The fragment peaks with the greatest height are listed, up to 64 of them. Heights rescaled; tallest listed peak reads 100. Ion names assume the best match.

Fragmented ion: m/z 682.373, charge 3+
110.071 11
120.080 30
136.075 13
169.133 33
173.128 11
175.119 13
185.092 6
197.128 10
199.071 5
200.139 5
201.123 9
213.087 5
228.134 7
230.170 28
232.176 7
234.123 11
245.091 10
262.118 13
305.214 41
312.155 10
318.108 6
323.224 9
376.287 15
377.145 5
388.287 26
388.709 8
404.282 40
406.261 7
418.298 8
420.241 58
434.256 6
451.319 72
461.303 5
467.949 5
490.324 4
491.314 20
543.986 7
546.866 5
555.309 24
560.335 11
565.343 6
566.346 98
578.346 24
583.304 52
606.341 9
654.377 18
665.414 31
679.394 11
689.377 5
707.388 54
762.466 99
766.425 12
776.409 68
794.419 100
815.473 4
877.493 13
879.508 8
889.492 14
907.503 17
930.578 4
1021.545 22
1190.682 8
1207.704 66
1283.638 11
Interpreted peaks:
451.319,y1
566.346,y2
665.414,y3
762.466,y4
877.493,y5
404.282,b1
491.314,b2
578.346,b3
707.388,b4
794.419,b5
907.503,b6
1021.545,b7
1283.638,b9
560.335,b3-H2O
689.377,b4-H2O
776.409,b5-H2O
889.492,b6-H2O
376.287,a1
679.394,a4
766.425,a5
879.508,a6
169.133,int(PV-CO)
173.128,int(SI-CO)
185.092,int(DP-CO)
197.128,int(PV)
200.139,int(IN-CO)
201.123,int(SI)
213.087,int(DP)
228.134,int(IN)
234.123,int(NF-CO)
262.118,int(NF)
312.155,int(DPV)
377.145,int(NFD)
120.080,imm F
305.214,whole tag
Peptide call: (+304.21)-VSSESINFDPVDK(+304.21) (confidence 99%)
Elemental formula: C78[13C]14H147N17[15N]4O30; Explained intensity: 69%; Bond coverage: 12 of 12; Source protein: Interleukin-6 receptor subunit beta (Il6st, Q00560); Organism: Mus musculus; Stretches of unproven order: none

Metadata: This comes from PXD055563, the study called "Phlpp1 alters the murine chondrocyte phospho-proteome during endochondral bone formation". Sample source (organism): Mus musculus. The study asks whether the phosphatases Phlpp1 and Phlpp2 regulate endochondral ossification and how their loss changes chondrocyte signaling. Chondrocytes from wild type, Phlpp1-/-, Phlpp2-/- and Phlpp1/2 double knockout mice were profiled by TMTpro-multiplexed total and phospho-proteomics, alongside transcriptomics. Sample conditions: material: chondrocytes; extract: total protein (unenriched); fraction: 12. Proteins were subjected to digestion with trypsin. Instrument = Orbitrap Fusion Lumos.